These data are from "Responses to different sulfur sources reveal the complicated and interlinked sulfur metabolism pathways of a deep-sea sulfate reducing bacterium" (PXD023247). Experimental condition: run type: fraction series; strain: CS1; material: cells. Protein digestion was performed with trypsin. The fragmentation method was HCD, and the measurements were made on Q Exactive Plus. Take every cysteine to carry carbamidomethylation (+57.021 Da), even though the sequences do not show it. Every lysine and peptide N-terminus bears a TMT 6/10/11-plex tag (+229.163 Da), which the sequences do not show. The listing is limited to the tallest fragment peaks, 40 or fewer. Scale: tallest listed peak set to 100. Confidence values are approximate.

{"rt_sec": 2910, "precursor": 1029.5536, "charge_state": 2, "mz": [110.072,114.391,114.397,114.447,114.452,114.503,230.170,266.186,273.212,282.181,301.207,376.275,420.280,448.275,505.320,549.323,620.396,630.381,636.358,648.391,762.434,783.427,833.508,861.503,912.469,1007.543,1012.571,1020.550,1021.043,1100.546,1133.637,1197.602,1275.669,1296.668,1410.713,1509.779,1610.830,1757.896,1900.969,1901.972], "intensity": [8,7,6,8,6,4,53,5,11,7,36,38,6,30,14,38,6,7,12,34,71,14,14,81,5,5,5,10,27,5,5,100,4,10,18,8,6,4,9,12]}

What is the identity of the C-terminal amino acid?
Lysine, K.

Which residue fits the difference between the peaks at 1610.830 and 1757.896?
The spacing comes out at 147.066. That corresponds to phenylalanine (F), residue mass 147.068.

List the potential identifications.
AFTVNVPSTEFMEK - 99%

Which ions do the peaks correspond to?
m/z 230.17: tag ion
m/z 273.21: a1+
m/z 301.21: b1+
m/z 376.28: y1+
m/z 420.28: a2+
m/z 448.28: b2+
m/z 505.32: y2+
m/z 549.32: b3+
m/z 620.40: a4+
m/z 630.38: b4-H2O+
m/z 636.36: y3+
m/z 648.39: b4+
m/z 762.43: b5+
m/z 783.43: y4+
m/z 833.51: a6+
m/z 861.50: b6+
m/z 912.47: y5+
m/z 1020.55: precursor-H2O++
m/z 1021.04: precursor-NH3++
m/z 1100.55: y7+
m/z 1197.60: y8+
m/z 1275.67: b10+
m/z 1296.67: y9+
m/z 1410.71: y10+
m/z 1509.78: y11+
m/z 1610.83: y12+
m/z 1757.90: y13+

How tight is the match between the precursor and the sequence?
Theoretical m/z 1029.5527; mass error +0.8 ppm.

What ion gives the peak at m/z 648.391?
The ion at m/z 648.391 is b4+, corresponding to the first 4 residues (AFTV), charge 1+.